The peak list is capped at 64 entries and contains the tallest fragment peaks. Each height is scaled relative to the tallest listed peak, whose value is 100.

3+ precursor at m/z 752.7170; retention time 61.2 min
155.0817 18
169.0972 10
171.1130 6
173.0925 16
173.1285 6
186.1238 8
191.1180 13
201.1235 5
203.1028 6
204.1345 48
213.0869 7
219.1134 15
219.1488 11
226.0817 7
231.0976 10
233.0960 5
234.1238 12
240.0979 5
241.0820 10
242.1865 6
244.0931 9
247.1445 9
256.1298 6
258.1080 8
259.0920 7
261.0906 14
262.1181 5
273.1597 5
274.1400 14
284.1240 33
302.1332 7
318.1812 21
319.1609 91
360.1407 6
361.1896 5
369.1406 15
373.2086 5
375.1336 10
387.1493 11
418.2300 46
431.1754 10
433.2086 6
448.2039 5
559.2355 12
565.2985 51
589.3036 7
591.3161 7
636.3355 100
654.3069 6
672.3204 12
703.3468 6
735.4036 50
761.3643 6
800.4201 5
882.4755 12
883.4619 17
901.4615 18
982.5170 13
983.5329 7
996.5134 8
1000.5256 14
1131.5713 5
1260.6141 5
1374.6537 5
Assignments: 204.1345: y1 +K[+57.0215] | 319.1609: y2 +D | 418.2300: y3 +V | 565.2985: y4 +F | 636.3355: y5 +A | 735.4036: y6 +V | 882.4755: y7 +F | 996.5134: y8 +N | 173.0925: b2 +AT | 302.1332: b3 +E | 431.1754: b4 +E | 559.2355: b5 +Q | 672.3204: b6 +L | 800.4201: b7 +K | 901.4615: b8 +T | 1000.5256: b9 +V | 1131.5713: b10 +M | 1260.6141: b11 +E | 1374.6537: b12 +N | 761.3643: b13^2 +F | 186.1238: y1-H2O | 155.0817: b2-H2O | 284.1240: b3-H2O | 654.3069: b6-H2O | 982.5170: b9-H2O | 274.1400: a3 | 171.1130: int. VA | 173.1285: int. TV-CO | 191.1180: int. AF-CO | 201.1235: int. TV | 203.1028: int. TE-CO | 213.0869: int. TE-H2O | 219.1134: int. AF | 219.1488: int. FV-CO | 226.0817: int. EN-H2O | 231.0976: int. TE | 233.0960: int. ME-CO | 234.1238: int. NF-CO | 240.0979: int. EQ-H2O | 241.0820: int. EE-H2O | 242.1865: int. LK | 244.0931: int. EN | 247.1445: int. FV | 258.1080: int. EQ | 259.0920: int. EE | 261.0906: int. ME | 262.1181: int. NF | 318.1812: int. FVA | 360.1407: int. TEE | 361.1896: int. NFV | 369.1406: int. EEQ-H2O | 375.1336: int. MEN | 387.1493: int. EEQ | 433.2086: int. AFVD
Hits:
  ATEEQLKTVMENFVAFVDK[+57.0215] - 70%
Precursor neutral mass: 2255.129 Da

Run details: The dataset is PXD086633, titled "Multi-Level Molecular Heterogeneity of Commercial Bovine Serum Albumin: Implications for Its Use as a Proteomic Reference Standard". Source species: Bos taurus. The sample: material: commercial serum albumin preparation; commercial source: Merck-Sigma; extract: reduced, carbamidomethylated, trypsin digest. Peptides were produced with trypsin as the protease. Note that the data were acquired on Q Exactive with HCD fragmentation.